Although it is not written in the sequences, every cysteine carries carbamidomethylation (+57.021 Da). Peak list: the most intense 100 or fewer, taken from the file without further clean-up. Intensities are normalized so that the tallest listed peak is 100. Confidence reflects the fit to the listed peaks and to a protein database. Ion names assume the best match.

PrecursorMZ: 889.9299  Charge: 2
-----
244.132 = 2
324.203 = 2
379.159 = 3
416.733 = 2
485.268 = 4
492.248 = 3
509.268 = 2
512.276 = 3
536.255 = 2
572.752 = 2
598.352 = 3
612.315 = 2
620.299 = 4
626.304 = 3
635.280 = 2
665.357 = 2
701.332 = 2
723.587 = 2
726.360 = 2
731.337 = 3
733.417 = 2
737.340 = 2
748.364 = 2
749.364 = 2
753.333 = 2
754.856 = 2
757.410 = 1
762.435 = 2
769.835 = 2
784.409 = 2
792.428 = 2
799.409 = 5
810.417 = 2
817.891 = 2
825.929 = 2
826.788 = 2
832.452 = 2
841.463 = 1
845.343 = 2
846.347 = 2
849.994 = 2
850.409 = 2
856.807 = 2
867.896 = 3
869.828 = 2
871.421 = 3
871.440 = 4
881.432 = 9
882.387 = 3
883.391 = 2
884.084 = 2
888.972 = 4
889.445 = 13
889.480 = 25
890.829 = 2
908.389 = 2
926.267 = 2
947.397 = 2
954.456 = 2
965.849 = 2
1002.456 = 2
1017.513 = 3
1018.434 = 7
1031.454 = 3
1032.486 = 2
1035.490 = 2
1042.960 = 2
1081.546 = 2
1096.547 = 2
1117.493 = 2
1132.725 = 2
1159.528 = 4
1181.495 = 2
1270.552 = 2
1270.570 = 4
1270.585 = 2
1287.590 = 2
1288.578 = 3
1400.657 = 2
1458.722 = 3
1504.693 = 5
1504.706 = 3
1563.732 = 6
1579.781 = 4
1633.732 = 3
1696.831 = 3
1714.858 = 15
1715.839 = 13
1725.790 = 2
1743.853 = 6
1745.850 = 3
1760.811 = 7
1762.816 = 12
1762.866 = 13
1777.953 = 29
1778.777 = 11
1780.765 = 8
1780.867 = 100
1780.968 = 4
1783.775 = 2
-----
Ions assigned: 536.255: y4, 947.397: y7 +TYM(ox), 1018.434: y8 +A, 1181.495: y9 +Y, 485.268: b4, 598.352: b5 +L, 832.452: b7 +YA, 416.733: b7^2, 1096.547: b9 +TY, 1504.693: b12 +M(ox)NM(ox), 1117.493: y9-CH4SO, 1633.732: y13-NH3
Candidates, best first: {"KIQDLYATYM(ox)NM(ox)QK": "probable"}
Modified residues: oxidation on M10 and oxidation on M12
Calculated monoisotopic mass: 1777.8379 Da
Mass error: +4.1 ppm
Share of listed intensity explained: 8%
Cleavages seen: 7 of 13
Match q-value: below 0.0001
Stretches of unproven order: K1-D4, T8-Y9, N11-M12, Q13-K14

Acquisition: Taxon: Chryseobacterium nematophagum. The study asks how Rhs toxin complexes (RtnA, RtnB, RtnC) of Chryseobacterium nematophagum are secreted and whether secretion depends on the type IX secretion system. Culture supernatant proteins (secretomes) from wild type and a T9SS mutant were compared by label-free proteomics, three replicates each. For digestion, trypsin was used. Data were collected on timsTOF HT.